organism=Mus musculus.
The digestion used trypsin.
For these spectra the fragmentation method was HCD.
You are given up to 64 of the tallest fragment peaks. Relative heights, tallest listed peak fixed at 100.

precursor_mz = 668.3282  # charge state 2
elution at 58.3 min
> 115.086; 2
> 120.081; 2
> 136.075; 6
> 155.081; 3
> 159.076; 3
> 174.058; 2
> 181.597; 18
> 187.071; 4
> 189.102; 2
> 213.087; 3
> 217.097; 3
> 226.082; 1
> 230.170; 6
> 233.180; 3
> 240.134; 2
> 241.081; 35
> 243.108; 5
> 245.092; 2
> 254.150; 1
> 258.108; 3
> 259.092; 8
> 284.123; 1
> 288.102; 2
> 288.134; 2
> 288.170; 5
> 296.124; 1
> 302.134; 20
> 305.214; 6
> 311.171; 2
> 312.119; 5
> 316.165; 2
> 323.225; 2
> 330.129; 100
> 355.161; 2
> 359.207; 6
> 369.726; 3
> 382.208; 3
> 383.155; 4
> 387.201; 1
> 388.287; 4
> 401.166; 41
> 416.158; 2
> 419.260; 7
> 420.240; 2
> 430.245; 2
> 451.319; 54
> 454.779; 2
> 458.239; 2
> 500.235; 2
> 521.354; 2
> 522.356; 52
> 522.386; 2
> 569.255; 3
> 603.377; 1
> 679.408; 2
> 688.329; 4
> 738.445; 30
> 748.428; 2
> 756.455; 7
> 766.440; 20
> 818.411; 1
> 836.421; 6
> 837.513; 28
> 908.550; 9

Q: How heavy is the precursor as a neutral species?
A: From (m/z − 1.00728) × 2 we get 1334.642 Da.

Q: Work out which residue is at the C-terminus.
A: Lysine, written K.

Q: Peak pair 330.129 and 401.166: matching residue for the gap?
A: The gap comes to 71.037. The residue that fits is alanine (A), residue mass 71.037.

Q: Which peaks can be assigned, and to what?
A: {"451.319": "y1", "522.356": "y2", "836.421": "y4", "259.092": "b2", "330.129": "b3", "401.166": "b4", "500.235": "b5", "738.445": "y4-H3PO4", "818.411": "y4-H2O", "369.726": "y4-H3PO4 2+", "837.513": "y5-H3PO4", "419.260": "y5-H3PO4 2+", "908.550": "y6-H3PO4", "454.779": "y6-H3PO4 2+", "241.081": "b2-H2O", "312.119": "b3-H2O", "383.155": "b4-H2O", "569.255": "b6-H3PO4", "302.134": "a3", "159.076": "internal DA-CO", "187.071": "internal DA", "258.108": "internal DAA", "120.081": "F immonium", "305.214": "tag ion"}

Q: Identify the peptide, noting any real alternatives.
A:
#1 (ac)-TDAAVS(ph)FAK(tmtpro)	99%

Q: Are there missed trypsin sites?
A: There are none.

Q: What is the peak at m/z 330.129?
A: m/z 330.129 is b3: the first 3 residues (TDA), charge 1+.